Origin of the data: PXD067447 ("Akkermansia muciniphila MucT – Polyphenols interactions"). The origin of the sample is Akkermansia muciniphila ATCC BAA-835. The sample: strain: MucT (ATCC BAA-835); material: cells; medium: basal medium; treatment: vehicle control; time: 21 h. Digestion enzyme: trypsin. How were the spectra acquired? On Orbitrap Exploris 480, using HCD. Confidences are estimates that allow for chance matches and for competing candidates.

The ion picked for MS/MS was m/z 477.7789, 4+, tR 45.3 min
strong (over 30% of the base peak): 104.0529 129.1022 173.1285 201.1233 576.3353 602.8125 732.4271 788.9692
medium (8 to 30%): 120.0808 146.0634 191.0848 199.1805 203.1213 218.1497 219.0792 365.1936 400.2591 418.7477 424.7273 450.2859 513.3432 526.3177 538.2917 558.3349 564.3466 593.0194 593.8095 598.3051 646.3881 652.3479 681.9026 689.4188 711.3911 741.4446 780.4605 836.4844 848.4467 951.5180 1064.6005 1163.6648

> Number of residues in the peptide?
17 residues long.

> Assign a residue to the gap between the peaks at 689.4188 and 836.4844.
The residue mass of phenylalanine (F) is 147.0684, which matches the gap of 147.0656.

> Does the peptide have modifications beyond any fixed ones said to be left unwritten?
No, none to report.

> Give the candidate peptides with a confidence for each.
MSLLTAKVLDFLTKEAK [firm, 99%]

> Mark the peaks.
218.1497	y2
576.3353	y5
689.4188	y6
836.4844	y7
418.7477	y7^2
951.5180	y8
1064.6005	y9
1163.6648	y10
646.3881	y11^2
681.9026	y12^2
732.4271	y13^2
788.9692	y14^2
526.3177	y14^3
593.0194	y16^3
219.0792	b2
129.1022	y1-H2O
201.1233	y2-NH3
780.4605	y14-NH3^2
191.0848	a2
104.0529	M immonium
120.0808	F immonium

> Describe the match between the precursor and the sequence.
Computed m/z 477.7773, giving +3.3 ppm error.

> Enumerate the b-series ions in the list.
b2.

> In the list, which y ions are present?
y2, y5, y6, y7, y8, y9, y10, y11, y12, y13, y14 and y16.

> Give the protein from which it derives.
Trigger factor (tig, B2UQZ3), residues 414 to 430.